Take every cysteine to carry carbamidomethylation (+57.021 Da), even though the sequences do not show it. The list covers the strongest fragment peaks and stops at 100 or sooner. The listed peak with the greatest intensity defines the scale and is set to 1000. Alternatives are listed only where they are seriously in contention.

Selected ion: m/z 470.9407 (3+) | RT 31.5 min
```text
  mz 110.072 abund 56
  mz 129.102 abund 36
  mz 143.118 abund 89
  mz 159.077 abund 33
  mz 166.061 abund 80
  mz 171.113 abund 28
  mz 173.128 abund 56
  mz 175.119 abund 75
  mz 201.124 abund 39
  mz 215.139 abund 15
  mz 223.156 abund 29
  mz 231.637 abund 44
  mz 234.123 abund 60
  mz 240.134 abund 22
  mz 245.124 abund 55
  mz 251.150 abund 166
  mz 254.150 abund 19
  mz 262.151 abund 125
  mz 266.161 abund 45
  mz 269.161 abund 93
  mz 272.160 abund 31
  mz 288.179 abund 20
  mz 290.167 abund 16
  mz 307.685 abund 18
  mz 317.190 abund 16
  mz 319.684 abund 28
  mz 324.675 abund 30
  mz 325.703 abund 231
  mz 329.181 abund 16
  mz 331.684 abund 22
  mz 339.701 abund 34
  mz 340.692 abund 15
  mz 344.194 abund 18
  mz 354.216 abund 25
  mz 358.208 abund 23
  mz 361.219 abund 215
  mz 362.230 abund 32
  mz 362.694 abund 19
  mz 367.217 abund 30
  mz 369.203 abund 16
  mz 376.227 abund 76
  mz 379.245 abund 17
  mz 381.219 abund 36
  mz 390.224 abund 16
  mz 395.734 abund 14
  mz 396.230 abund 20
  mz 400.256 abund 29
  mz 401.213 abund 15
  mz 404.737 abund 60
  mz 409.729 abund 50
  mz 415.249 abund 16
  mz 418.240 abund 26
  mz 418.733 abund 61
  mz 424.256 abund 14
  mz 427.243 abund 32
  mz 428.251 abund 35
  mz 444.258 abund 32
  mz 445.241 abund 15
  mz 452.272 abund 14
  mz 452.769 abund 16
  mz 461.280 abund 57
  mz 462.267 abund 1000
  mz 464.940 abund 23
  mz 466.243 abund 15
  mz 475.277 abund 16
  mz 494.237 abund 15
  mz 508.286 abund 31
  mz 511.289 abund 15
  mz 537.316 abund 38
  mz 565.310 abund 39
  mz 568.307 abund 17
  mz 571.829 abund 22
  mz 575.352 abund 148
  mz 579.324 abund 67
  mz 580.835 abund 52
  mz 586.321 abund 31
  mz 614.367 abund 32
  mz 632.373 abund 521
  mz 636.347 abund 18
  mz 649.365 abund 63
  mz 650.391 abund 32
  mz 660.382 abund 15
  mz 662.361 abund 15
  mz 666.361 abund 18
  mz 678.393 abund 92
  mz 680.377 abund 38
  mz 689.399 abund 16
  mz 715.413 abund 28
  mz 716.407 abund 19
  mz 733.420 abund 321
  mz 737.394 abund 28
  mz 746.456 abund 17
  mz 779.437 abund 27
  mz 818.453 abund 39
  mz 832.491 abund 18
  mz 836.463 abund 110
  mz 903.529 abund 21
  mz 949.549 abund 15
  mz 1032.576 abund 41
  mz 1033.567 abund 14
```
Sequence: IHKEAVTGITVSR (0.99)
Formula: C61H107N19O19; Theoretical neutral mass: 1409.7991 Da; Cleavages seen: 12 of 12; Measured neutral mass: 1409.800 Da
Explained peaks:
ion	m/z
y1	175.119
y2	262.151
y3	361.219
y4	462.267
y4^2	231.637
y5	575.352
y5^2	288.179
y6	632.373
y7	733.420
y7^2	367.217
y8	832.491
y9	903.529
y10	1032.576
y11^2	580.835
y12^2	649.365
b2	251.150
b3	379.245
b4	508.286
b5	579.324
b5^2	290.167
b6	678.393
b6^2	339.701
b7	779.437
b7^2	390.224
b8	836.463
b8^2	418.733
b9	949.549
b9^2	475.277
y2-NH3	245.124
y3-NH3	344.194
y4-H2O	444.258
y4-NH3	445.241
y6-H2O	614.367
y6-H2O^2	307.685
y7-H2O	715.413
y7-H2O^2	358.208
y11-H2O^2	571.829
b6-H2O	660.382
b7-H2O^2	381.219
b8-H2O	818.453
b8-H2O^2	409.729
b10-NH3	1033.567
a2	223.156
precursor-H2O^3	464.940
int AV-CO	143.118
int TG	159.077
int AV	171.113
int VT-CO	173.128
int VT	201.124
int IT	215.139
int AVT-H2O	254.150
int HK	266.161
int AVT	272.160
int KEA	329.181
int KEAV	428.251
int HKEA	466.243
imm H	110.072

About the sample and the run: Taxon: Homo sapiens. Cleaved with trypsin. Fragmentation used: HCD.